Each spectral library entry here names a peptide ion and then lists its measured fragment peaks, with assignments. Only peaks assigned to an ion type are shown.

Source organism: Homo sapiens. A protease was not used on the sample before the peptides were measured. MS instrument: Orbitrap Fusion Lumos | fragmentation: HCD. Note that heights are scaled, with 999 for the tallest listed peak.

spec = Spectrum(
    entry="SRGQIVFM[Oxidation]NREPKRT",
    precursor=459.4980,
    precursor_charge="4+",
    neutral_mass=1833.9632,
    ions=[(120.081, 100, "immonium F"), (151.083, 51, "b3++"), (215.114, 32, "b4++"), (227.114, 30, "b2-NH3+"), (244.140, 26, "b2+"), (251.161, 96, "y4++"), (301.163, 35, "b3+"), (398.873, 37, "y9+++"), (401.225, 97, "a4+"), (404.261, 27, "y3+"), (429.220, 694, "b4+"), (431.895, 32, "y10+++"), (450.753, 53, "y7++"), (455.238, 47, "p-NH3++++"), (455.489, 42, "p-NH3++++ iso1"), (492.273, 110, "y8-CH4SO++"), (501.314, 60, "y4+"), (514.309, 271, "a5+"), (524.271, 143, "y8++"), (542.304, 667, "b5+"), (565.807, 850, "y9-CH4SO++"), (588.801, 28, "y9-H2O++"), (589.290, 52, "y9-NH3++"), (589.796, 55, "y9-NH3++ iso1"), (597.806, 999, "y9++"), (613.378, 25, "a6+"), (615.341, 343, "y10-CH4SO++"), (624.347, 25, "b6-NH3+"), (638.832, 26, "y10-NH3++"), (641.374, 74, "b6+"), (647.340, 404, "y10++"), (667.839, 40, "b11++"), (671.882, 35, "y11-CH4SO++"), (703.882, 34, "y11++")]
)
Posterior probability: 99%